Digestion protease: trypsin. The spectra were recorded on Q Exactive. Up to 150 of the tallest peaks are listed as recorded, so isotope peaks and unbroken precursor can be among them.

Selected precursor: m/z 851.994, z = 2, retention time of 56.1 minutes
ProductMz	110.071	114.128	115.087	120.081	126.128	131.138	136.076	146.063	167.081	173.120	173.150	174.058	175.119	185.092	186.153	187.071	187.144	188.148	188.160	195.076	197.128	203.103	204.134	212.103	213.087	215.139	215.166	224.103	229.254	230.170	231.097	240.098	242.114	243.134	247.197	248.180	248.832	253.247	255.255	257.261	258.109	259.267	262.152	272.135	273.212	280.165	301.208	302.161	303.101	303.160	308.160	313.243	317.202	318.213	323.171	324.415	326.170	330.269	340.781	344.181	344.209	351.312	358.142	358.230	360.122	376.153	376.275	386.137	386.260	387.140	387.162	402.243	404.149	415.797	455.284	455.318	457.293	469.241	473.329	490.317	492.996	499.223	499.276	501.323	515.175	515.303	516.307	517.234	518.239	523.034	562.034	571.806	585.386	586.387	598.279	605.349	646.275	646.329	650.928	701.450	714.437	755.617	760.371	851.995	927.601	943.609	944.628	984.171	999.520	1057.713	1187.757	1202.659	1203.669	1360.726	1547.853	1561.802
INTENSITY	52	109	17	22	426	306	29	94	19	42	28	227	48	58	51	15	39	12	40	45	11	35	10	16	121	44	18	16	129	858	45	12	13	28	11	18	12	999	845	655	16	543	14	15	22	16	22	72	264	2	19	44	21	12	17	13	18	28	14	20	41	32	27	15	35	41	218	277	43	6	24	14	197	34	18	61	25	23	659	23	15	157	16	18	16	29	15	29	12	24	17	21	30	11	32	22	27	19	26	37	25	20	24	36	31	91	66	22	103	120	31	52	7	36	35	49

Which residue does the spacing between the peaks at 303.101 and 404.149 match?
The spacing comes out at 101.048. That corresponds to threonine (T), residue mass 101.048.

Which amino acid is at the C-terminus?
Lysine [K].

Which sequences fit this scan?
[Acetyl]-METIELNK[TMT6plex]PK[TMT6plex]
Probability: 0.99

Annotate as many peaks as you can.
230.170 cleaved tag
473.329 y2
126.128 tag reporter
131.138 tag reporter
386.137 b3-H2O
303.101 b2
174.058 b1
376.275 y1
404.149 b3
499.223 b4-H2O
1057.713 y5
146.063 a1
944.628 y4
455.318 y2-H2O
376.153 a3
851.995 p 2+
927.601 y4-NH3
517.234 b4
646.275 b5
714.437 internal ELNK[TMT6plex]
344.181 internal ETI
326.170 internal ETI-H2O
518.239 b4 isotope
387.140 b3-H2O isotope

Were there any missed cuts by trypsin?
No site was missed.

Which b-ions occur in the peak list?
b1, b2, b3, b4 and b5.